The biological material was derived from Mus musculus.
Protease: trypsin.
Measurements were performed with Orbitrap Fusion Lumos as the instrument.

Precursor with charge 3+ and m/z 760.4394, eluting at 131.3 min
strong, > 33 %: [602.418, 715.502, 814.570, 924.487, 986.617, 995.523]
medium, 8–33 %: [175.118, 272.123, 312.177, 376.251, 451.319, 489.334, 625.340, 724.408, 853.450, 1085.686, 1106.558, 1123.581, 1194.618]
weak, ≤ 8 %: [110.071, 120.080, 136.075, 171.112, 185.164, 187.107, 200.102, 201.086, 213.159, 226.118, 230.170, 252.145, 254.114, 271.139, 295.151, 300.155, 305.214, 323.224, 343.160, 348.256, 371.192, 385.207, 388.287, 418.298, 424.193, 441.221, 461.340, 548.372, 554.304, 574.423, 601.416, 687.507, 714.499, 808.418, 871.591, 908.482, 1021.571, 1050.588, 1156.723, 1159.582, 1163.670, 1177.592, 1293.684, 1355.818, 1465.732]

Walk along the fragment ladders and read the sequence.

The precursor's neutral mass is 2278.296 Da, given m/z 760.4394 and charge 3+.

In the y series, reading runs from the C-terminus and begins at water plus a proton (19.018):
y1 175.118: +156.100 = R
y2 312.177: +137.059 = H
y3 441.221: +129.044 = E
y4 554.304: +113.083 = L/I
y5 625.340: +71.036 = A
y6 724.408: +99.068 = V
y7 853.450: +129.042 = E
y8 924.487: +71.037 = A
y9 995.523: +71.036 = A
y10 1123.581: +128.058 = Q
y11 1194.618: +71.037 = A
y12 1293.684: +99.066 = V
y14 1465.732: +172.048 = a gap that may be D + G (this step gives no order)
Remainder from the last y ion to MH+: 813.57 = an unresolved gap

The b-ion series, read from the N-terminus, with a start of 1.007 (one proton):
b1 376.251: +375.244 = A with the terminal +304.21
b2 489.334: +113.083 = L/I
b3 602.418: +113.084 = L/I
b4 715.502: +113.084 = L/I
b5 814.570: +99.068 = V
b6 871.591: +57.021 = G
b7 986.617: +115.026 = D
b8 1085.686: +99.069 = V
b9 1156.723: +71.037 = A
b11 1355.818: +199.095 = a gap that may be A + Q (this step gives no order)

(tmtpro)-ALLLVGDVAQAAEVAIEHR matches; calculated mass 2278.297 Da. Note that the steps do not separate L from I.

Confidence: 0.99
Assignments: 175.118 -> y1 | 312.177 -> y2 | 441.221 -> y3 | 554.304 -> y4 | 625.340 -> y5 | 724.408 -> y6 | 853.450 -> y7 | 924.487 -> y8 | 995.523 -> y9 | 1123.581 -> y10 | 1194.618 -> y11 | 1293.684 -> y12 | 1465.732 -> y14 | 376.251 -> b1 | 489.334 -> b2 | 602.418 -> b3 | 715.502 -> b4 | 814.570 -> b5 | 871.591 -> b6 | 986.617 -> b7 | 1085.686 -> b8 | 1156.723 -> b9 | 1355.818 -> b11 | 295.151 -> y2-NH3 | 424.193 -> y3-NH3 | 1106.558 -> y10-NH3 | 1177.592 -> y11-NH3 | 348.256 -> a1 | 461.340 -> a2 | 574.423 -> a3 | 687.507 -> a4 | 171.112 -> internal-VA | 185.164 -> internal-LV-CO | 200.102 -> internal-AQ | 201.086 -> internal-AE | 213.159 -> internal-LV | 271.139 -> internal-AQA | 272.123 -> internal-VGD | 300.155 -> internal-AEV | 343.160 -> internal-GDVA | 371.192 -> internal-VGDV | 385.207 -> internal-LVGD | 110.071 -> imm. H | 305.214 -> tag ion